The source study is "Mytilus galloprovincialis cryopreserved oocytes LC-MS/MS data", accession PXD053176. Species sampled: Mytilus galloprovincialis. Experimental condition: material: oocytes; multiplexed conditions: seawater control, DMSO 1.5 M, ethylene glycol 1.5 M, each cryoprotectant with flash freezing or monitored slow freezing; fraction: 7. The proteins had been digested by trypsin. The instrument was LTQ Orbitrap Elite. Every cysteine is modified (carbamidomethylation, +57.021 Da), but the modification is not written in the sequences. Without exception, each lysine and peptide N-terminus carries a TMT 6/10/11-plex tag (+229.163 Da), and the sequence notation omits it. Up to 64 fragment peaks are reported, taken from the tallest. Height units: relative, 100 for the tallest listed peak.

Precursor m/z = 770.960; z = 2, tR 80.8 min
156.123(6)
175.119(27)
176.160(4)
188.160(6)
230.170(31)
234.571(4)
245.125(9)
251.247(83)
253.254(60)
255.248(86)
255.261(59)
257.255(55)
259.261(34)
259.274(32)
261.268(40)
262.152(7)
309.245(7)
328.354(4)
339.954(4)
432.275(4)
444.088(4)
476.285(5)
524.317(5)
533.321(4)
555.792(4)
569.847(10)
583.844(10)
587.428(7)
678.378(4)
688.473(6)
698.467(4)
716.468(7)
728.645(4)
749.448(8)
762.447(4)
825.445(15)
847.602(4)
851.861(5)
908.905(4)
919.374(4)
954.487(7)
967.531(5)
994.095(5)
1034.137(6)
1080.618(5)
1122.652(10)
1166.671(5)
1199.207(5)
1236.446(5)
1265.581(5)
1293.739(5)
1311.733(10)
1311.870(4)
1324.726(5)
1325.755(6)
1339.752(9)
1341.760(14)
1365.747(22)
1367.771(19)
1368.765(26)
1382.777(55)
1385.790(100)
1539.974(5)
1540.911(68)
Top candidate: KEFTTTLSR
Estimated confidence: 90%
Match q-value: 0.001; From protein: Hemicentin (MGAL_10B080493, A0A8B6D6P0); Order taken from the database: none
Fragment assignments:
- 1540.911: prec
- 230.170: cleaved tag
- 175.119: y1
- 825.445: y7
- 583.844: b6^2
- 245.125: y2-NH3
- 954.487: y8
- 587.428: b1
- 262.152: y2
- 716.468: b2
- 688.473: a2
- 524.317: b5-H2O^2
- 1166.671: b6
- 476.285: y4
- 678.378: y6
- 533.321: b5^2
- 762.447: prec-NH3^2
- 698.467: b2-H2O